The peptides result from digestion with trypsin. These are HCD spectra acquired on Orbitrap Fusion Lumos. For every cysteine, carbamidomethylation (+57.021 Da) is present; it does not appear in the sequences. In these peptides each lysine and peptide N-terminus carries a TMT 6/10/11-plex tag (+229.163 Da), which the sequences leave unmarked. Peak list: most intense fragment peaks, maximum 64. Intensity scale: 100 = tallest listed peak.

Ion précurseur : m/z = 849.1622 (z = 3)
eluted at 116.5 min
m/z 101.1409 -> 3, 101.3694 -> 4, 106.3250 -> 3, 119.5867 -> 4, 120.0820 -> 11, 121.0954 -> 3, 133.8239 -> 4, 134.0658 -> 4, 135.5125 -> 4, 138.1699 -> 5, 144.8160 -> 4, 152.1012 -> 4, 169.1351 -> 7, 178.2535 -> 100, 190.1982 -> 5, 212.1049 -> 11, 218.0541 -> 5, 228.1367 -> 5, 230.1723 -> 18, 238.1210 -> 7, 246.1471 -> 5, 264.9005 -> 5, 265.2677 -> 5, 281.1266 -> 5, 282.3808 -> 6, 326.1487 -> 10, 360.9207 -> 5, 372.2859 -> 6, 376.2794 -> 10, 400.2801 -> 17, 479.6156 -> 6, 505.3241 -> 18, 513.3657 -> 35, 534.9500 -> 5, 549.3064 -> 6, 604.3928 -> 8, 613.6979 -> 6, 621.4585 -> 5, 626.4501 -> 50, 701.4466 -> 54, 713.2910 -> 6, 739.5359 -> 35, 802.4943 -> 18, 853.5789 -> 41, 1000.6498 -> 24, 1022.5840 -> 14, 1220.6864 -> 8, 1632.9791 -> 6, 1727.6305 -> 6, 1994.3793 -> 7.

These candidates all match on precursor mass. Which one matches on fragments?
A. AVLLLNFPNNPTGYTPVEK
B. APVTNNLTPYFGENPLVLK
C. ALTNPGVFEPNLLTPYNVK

Answer: A, AVLLLNFPNNPTGYTPVEK.

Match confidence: 99%
Assigned peaks:
y1+	376.2794
y2+	505.3241
y3+	604.3928
y4+	701.4466
y5+	802.4943
y7+	1022.5840
y9+	1220.6864
b2+	400.2801
b3+	513.3657
b4+	626.4501
b5+	739.5359
b6+	853.5789
b7+	1000.6498
a2+	372.2859
internal PN	212.1049
internal LN	228.1367
internal PNN	326.1487
Imm-F	120.0820
cleaved tag	230.1723